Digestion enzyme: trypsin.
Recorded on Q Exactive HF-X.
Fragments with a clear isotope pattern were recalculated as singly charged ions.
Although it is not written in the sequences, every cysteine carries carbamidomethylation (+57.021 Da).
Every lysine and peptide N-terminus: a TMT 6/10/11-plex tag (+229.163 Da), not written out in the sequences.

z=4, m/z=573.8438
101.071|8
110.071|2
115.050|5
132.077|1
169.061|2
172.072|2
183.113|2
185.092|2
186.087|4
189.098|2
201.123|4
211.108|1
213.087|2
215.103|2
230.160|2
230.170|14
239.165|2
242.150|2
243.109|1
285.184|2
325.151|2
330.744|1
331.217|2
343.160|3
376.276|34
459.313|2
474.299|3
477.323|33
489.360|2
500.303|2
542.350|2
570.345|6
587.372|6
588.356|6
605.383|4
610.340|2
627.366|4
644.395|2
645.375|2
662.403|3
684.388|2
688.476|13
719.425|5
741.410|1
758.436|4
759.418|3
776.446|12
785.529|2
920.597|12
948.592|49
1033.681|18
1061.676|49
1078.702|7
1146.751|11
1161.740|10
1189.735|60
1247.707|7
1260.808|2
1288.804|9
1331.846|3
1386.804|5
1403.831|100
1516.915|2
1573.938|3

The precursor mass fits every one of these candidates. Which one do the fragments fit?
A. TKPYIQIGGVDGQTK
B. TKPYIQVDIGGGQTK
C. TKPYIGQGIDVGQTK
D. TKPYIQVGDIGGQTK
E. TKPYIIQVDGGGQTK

Choice B, TKPYIQVDIGGGQTK.

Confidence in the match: firm, 99%
What each peak is:
- 376.276: y1
- 477.323: y2
- 239.165: y2^2
- 605.383: y3
- 662.403: y4
- 719.425: y5
- 776.446: y6
- 331.217: b1
- 688.476: b2
- 785.529: b3
- 948.592: b4
- 1061.676: b5
- 1189.735: b6
- 1288.804: b7
- 1403.831: b8
- 1516.915: b9
- 1573.938: b10
- 459.313: y2-18
- 230.160: y2-18^2
- 587.372: y3-18
- 588.356: y3-17
- 644.395: y4-18
- 645.375: y4-17
- 758.436: y6-18
- 759.418: y6-17
- 1386.804: b8-17
- 920.597: a4
- 1033.681: a5
- 1161.740: a6
- 1260.808: a7
- 115.050: int GG
- 172.072: int GGG
- 186.087: int GQ
- 215.103: int VD
- 242.150: int IQ
- 243.109: int GGQ
- 343.160: int QVD
- 101.071: imm. Q
- 230.170: tag ion